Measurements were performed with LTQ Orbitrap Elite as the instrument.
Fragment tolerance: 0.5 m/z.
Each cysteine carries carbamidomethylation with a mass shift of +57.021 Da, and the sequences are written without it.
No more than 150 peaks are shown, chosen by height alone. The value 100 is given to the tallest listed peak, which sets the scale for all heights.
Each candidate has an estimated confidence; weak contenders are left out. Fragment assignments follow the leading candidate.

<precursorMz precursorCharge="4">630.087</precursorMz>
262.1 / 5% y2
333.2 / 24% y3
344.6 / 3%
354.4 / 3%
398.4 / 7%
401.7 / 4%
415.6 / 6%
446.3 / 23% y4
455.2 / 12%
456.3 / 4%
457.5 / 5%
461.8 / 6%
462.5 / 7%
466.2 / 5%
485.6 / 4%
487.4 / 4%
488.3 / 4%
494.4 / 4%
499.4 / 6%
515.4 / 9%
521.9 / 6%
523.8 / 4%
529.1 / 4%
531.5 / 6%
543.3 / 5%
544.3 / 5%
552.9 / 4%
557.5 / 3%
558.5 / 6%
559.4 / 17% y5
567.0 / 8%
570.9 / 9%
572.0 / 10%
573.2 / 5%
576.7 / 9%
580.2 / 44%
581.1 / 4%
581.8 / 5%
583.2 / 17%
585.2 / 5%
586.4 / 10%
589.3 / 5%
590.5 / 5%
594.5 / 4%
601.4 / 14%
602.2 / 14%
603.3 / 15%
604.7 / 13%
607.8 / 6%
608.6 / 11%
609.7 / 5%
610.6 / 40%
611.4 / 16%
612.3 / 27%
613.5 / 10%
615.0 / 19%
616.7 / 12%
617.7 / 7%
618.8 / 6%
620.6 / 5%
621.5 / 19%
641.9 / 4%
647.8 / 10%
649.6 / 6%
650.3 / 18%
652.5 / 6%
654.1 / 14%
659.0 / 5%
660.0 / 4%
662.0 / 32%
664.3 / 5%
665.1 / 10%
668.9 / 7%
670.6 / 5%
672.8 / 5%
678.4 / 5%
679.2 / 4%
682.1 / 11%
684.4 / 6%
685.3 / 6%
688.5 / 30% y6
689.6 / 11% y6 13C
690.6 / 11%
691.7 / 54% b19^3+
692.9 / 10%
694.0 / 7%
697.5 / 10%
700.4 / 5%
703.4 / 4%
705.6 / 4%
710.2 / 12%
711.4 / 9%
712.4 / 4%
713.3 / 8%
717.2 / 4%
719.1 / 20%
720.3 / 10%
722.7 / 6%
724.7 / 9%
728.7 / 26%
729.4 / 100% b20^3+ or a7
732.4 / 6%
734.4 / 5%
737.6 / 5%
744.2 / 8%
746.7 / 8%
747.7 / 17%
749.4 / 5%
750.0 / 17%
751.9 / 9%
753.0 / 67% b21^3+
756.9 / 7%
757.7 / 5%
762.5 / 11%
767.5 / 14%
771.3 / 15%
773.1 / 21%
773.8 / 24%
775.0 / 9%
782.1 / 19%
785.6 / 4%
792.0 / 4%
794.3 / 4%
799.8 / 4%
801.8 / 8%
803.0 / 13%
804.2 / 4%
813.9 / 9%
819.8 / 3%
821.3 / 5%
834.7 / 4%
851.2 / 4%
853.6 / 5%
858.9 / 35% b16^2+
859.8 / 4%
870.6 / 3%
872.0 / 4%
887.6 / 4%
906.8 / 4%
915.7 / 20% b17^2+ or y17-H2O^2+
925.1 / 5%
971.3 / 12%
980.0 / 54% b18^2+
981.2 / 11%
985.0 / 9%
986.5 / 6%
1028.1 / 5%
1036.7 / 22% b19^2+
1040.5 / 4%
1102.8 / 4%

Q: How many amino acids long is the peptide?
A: Number of residues: 23.

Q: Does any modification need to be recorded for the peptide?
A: Nope.

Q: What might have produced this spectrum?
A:
1) EIKDAISGVGTDEKCLIEILASR: 99%

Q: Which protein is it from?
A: Annexin A6 (Anxa6, P14824), residues 100 to 122.